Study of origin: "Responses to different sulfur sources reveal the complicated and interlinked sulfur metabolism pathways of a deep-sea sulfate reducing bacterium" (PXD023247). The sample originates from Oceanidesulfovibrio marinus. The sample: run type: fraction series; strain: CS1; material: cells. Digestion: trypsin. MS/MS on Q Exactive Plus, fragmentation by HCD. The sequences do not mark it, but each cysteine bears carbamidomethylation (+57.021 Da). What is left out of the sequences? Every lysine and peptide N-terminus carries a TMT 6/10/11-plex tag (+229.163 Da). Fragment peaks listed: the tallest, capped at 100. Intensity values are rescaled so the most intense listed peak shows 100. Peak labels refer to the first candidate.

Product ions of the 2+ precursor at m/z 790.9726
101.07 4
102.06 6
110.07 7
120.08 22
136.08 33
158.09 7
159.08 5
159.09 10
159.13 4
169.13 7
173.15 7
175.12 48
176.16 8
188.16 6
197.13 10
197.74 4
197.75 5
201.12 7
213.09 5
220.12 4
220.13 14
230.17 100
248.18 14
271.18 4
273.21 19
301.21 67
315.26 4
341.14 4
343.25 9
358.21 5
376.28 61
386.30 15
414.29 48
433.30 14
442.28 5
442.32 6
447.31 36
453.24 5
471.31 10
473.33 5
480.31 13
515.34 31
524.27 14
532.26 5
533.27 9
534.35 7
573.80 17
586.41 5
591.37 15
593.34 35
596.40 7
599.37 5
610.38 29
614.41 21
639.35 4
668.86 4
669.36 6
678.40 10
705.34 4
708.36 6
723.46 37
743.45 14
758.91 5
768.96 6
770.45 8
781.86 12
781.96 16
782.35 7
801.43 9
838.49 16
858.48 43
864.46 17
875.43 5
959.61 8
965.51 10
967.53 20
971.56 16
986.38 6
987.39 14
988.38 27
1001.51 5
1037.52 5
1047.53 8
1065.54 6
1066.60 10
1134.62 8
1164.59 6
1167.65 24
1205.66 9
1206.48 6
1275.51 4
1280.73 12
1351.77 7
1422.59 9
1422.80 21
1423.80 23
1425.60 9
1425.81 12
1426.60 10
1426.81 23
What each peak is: 230.17 [cleaved tag]; 301.21 [b1]; 376.28 [y1]; 414.29 [b2]; 858.48 [b6]; 723.46 [y4]; 447.31 [y2]; 136.08 [Imm-Y]; 515.34 [b3]; 610.38 [y3]; 1167.65 [y8]; 614.41 [b4]; 967.53 [y6]; 273.21 [a1]; 971.56 [b7]; 781.96 [p-H2O^2]; 838.49 [y5]; 386.30 [a2]; 743.45 [b5]; 1280.73 [y9]; 1066.60 [y7]; 1205.66 [b9]; 1134.62 [b8]; 201.12 [internal TV]; 596.40 [b4-H2O]; 102.06 [Imm-E]; 586.41 [a4]
Peptide call: AITVEDIYAK 99%
Modified residues: only the fixed ones
Molecular formula: C67[13C]8H123N13[15N]2O21
Share of listed intensity explained: 50%
Backbone bonds with an ion: 9 of 9
Species: Oceanidesulfovibrio marinus
Specificity: one end was not made by the enzyme
Stretches of unproven order: none